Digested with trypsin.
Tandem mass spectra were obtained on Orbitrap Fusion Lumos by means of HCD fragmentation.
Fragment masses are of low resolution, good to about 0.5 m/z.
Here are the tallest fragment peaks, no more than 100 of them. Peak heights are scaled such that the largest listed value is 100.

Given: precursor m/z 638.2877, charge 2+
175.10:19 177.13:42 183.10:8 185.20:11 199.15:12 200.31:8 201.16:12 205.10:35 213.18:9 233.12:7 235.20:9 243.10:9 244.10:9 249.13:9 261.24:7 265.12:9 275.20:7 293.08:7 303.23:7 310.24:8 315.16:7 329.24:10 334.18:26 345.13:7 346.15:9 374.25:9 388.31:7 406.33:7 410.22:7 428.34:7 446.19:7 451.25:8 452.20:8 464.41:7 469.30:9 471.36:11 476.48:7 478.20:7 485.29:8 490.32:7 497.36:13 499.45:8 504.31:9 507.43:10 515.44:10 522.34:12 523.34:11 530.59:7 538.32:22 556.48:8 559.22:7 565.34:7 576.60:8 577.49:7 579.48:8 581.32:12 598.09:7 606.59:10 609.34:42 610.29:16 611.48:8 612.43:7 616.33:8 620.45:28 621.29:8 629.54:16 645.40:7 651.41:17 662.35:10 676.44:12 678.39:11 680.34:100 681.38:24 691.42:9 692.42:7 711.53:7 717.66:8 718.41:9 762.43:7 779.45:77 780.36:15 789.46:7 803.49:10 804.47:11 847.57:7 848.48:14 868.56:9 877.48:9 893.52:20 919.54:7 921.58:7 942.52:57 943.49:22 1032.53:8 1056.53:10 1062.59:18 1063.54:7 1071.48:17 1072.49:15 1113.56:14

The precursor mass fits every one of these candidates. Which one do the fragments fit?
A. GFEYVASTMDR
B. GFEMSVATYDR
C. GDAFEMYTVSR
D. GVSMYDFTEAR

The peptide is GFEYVASTMDR (A). The b and y ion matches total 11 for A, 9 for B, 5 for C and 7 for D.

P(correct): 99%
What each peak is:
y1	175.10
y4	522.34
y5	609.34
y6	680.34
y7	779.45
y8	942.52
y9	1071.48
b2	205.10
b3	334.18
b4	497.36
y4-H2O	504.31
y6-H2O	662.35
y7-NH3	762.43
a2	177.13
a4	469.30
p-H2O^2+	629.54
y5 13C	610.29
y6 13C	681.38
y7 13C	780.36
y8 13C	943.49
y9 13C	1072.49